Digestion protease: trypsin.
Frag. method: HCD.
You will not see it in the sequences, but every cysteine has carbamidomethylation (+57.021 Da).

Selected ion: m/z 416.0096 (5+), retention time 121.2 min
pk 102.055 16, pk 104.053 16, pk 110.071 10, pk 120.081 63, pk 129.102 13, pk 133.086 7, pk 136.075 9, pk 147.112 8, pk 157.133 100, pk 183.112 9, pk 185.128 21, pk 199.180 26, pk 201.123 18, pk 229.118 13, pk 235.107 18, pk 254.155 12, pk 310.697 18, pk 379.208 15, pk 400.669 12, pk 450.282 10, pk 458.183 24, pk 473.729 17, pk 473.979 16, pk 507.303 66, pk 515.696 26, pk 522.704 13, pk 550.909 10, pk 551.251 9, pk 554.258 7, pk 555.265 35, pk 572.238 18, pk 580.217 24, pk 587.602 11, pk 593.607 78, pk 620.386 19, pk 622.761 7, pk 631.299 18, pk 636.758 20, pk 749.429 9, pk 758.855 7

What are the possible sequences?
ALLDFERHDDDELGFRK (secure)

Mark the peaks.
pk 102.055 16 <immonium E>, pk 104.053 16 <?>, pk 110.071 10 <immonium H>, pk 120.081 63 <immonium F>, pk 129.102 13 <y1-H2O>, pk 133.086 7 <?>, pk 136.075 9 <?>, pk 147.112 8 <y1>, pk 157.133 100 <a2>, pk 183.112 9 <?>, pk 185.128 21 <b2>, pk 199.180 26 <?>, pk 201.123 18 <internal LD-CO>, pk 229.118 13 <internal LD>, pk 235.107 18 <?>, pk 254.155 12 <y4++>, pk 310.697 18 <y5++>, pk 379.208 15 <?>, pk 400.669 12 <?>, pk 450.282 10 <y3>, pk 458.183 24 <?>, pk 473.729 17 <?>, pk 473.979 16 <?>, pk 507.303 66 <y4>, pk 515.696 26 <?>, pk 522.704 13 <?>, pk 550.909 10 <?>, pk 551.251 9 <?>, pk 554.258 7 <?>, pk 555.265 35 <y13+++>, pk 572.238 18 <?>, pk 580.217 24 <?>, pk 587.602 11 <?>, pk 593.607 78 <y14+++>, pk 620.386 19 <y5>, pk 622.761 7 <?>, pk 631.299 18 <y15+++>, pk 636.758 20 <?>, pk 749.429 9 <y6>, pk 758.855 7 <y12++>

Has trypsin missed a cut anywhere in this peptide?
Yes: after R7 and R16 (2 in all).

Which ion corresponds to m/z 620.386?
The annotation at m/z 620.386 is y5, which stands for the last 5 residues (LGFRK), charge 1+.

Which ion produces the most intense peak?
That's a2 at m/z 157.133, in other words the first 2 residues (AL), charge 1+, minus CO.

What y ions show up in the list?
y1, y3, y4, y5, y6, y12, y13, y14 and y15.